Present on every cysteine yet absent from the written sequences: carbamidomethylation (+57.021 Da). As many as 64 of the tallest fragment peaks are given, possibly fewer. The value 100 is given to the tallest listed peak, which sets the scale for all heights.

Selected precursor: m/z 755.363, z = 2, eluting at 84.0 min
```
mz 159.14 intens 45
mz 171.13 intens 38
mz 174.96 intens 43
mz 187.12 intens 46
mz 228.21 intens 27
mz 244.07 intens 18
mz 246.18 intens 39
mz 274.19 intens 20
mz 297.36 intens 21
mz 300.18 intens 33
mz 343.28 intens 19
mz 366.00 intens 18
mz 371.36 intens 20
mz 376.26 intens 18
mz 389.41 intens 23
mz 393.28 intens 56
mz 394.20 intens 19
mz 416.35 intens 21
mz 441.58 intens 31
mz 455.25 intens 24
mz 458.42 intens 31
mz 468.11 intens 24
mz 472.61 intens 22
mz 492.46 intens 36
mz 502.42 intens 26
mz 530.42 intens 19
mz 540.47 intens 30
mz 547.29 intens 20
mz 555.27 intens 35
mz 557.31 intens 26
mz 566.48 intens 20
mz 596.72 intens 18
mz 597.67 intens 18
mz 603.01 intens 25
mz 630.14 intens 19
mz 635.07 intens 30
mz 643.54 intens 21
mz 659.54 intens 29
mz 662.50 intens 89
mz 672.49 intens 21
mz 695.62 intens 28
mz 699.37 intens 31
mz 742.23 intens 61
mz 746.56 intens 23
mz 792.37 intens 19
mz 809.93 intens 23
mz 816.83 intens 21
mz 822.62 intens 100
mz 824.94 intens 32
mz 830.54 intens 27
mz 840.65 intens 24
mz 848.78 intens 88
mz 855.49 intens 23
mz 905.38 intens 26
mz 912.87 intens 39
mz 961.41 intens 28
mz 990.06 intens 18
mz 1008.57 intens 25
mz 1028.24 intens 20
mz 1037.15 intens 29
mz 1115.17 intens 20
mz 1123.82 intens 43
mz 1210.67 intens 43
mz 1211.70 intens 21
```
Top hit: IGESDWCGLVFAR
Reliability: 99%
PTMs: only the fixed ones
Chemical formula: C67H100N18O20S
Calculated monoisotopic mass: 1508.7082 Da
Matched intensity: 40%
Cleavages seen: 11 of 12
Protein's organism: Methylorubrum extorquens
Neutral mass: 1508.711 Da
Labelled peaks: 159.14: imm. W, 171.13: b_2, 174.96: y_1, 228.21: y_2-H2O, 246.18: y_2, 300.18: b_3, 376.26: y_3-NH3, 393.28: y_3, 394.20: y_3 iso1, 492.46: y_4, 502.42: b_5, 662.50: y_6, 746.56: precursor-H2O^2, 822.62: y_7, 830.54: b_7-H2O, 905.38: b_8, 1008.57: y_8, 1123.82: y_9, 1210.67: y_10, 1211.70: y_10 iso1

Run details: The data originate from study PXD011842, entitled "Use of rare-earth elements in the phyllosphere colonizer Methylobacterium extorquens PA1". The biological material was derived from Methylorubrum extorquens PA1. Sample conditions: strain: PA1; material: bacterial cells. Digestion was done with trypsin. Data were collected with HCD fragmentation on Orbitrap Fusion. Fragments were measured at unit resolution, so match them within 0.5 m/z.